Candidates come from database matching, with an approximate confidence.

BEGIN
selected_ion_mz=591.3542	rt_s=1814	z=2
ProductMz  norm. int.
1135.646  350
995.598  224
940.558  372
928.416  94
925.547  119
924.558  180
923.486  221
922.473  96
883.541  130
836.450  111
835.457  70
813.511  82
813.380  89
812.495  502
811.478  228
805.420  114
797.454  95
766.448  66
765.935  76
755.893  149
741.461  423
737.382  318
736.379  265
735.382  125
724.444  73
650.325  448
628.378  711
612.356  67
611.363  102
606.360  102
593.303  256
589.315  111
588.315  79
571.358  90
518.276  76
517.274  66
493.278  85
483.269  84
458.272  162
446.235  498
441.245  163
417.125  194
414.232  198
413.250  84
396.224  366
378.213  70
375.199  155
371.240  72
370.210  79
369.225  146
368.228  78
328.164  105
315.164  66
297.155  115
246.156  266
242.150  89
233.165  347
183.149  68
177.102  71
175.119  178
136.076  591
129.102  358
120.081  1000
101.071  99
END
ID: GALGAALGISPVR
Probability: 0.99
Monoisotopic mass: 1180.6928 Da
Intensity explained: 26%
Bond coverage: 9 of 12
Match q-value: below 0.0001
Organism: Akkermansia muciniphila
Neutral mass: 1180.694 Da
Residues the ladder does not order: G1-L3, P11-V12
Fragment assignments: y6 at 628.378, y8 at 812.495, y7 at 741.461, y10 at 940.558, y1 at 175.119, b6 at 441.245, y4 at 458.272, y9 at 883.541, a2 at 101.071, y5 at 571.358, b3 at 242.150, a6 at 413.250, b5 at 370.210, b9 at 724.444, y3 at 371.240
Likely interfering peptide: EGKVPLQTLRTPIDYGFAEAR (4+, m/z 591.07): y2 at 246.156, y3 at 375.199, b4 at 414.232, y4 at 446.235, y5 at 593.303, y6 at 650.325, y8 at 928.416

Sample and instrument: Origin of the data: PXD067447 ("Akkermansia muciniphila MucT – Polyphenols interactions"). Sample origin: Akkermansia muciniphila ATCC BAA-835. The sample: strain: MucT (ATCC BAA-835); material: cells; medium: basal medium; treatment: vehicle control; time: 12 h. Protease: trypsin. The fragmentation method was HCD, and the measurements were made on Orbitrap Exploris 480.